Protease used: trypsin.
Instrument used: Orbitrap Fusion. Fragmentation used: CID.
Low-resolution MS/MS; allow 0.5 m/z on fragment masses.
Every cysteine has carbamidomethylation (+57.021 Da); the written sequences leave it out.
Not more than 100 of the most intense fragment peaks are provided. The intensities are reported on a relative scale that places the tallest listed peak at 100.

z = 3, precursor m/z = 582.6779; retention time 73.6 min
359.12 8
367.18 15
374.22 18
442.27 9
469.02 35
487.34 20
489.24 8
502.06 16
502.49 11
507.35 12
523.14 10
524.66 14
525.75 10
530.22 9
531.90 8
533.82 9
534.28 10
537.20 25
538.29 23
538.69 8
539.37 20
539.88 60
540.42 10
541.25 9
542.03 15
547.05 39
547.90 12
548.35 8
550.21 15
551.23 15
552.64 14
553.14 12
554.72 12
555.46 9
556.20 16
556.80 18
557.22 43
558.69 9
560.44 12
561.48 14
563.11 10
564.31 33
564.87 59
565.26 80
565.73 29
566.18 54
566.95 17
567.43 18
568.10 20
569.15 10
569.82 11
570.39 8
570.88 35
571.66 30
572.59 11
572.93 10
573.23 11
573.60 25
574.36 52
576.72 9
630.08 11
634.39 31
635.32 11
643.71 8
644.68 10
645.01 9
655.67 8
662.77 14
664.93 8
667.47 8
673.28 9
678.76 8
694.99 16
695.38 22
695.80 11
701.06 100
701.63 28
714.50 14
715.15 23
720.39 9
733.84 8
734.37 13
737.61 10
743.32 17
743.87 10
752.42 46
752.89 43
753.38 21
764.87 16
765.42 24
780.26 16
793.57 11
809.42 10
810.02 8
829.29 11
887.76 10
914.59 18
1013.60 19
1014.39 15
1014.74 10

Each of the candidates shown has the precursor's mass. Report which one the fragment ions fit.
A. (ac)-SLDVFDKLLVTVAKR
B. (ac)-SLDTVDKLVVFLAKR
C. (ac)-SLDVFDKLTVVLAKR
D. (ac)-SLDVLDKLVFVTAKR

Option B, (ac)-SLDTVDKLVVFLAKR. The matched b and y ions number 9 for A, 17 for B, 8 for C and 7 for D.

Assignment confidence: confident, 99%
Peaks accounted for: y3 (374.22) | y4 (487.34) | y5 (634.39) | y11++ (644.68) | y12++ (694.99) | y13++ (752.42) | y14+++ (539.88) | b6 (673.28) | b8 (914.59) | b9 (1013.60) | b9++ (507.35) | b10++ (557.22) | b12-NH3++ (678.76) | y5 iso1 (635.32)